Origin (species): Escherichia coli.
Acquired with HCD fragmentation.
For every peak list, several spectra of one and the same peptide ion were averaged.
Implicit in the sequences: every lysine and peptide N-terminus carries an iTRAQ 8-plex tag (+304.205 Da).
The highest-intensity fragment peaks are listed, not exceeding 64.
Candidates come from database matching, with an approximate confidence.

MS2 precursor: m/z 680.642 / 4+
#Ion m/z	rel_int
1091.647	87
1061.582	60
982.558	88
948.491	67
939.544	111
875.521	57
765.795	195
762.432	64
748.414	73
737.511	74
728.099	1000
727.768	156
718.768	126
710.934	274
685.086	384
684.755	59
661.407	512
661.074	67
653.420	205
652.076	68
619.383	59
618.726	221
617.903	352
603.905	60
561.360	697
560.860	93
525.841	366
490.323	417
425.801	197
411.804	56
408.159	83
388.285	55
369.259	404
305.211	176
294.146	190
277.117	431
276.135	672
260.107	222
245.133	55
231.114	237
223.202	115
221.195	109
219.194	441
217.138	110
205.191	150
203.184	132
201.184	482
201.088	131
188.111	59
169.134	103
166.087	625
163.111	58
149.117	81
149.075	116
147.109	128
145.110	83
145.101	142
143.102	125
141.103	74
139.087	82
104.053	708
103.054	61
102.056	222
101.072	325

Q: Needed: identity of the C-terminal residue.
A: Phenylalanine (F).

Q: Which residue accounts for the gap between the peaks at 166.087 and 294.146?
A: A difference of 128.059 is observed; it matches glutamine (Q), residue mass 128.059.

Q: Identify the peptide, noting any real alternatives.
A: {"KIEAALADKEAELMQF": 0.99}

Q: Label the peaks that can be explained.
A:
y1	166.09
y2	294.15
b1	737.51
b1²⁺	369.26
b2²⁺	425.80
b3²⁺	490.32
b4²⁺	525.84
b5²⁺	561.36
b6²⁺	617.90
b7²⁺	653.42
b8²⁺	710.93
b10³⁺	661.41
b11³⁺	685.09
b12²⁺	1091.65
b12³⁺	728.10
b13³⁺	765.80
y2-H2O	276.14
y2-NH3	277.12
y3-NH3	408.16
int(EA)	201.09
int(LM-CO)	217.14
int(LM)	245.13
int(MQ)	260.11
int(ADKE)	748.41
int(KEAE)	762.43
immonium Q	101.07
immonium E	102.06
immonium M	104.05
whole tag	305.21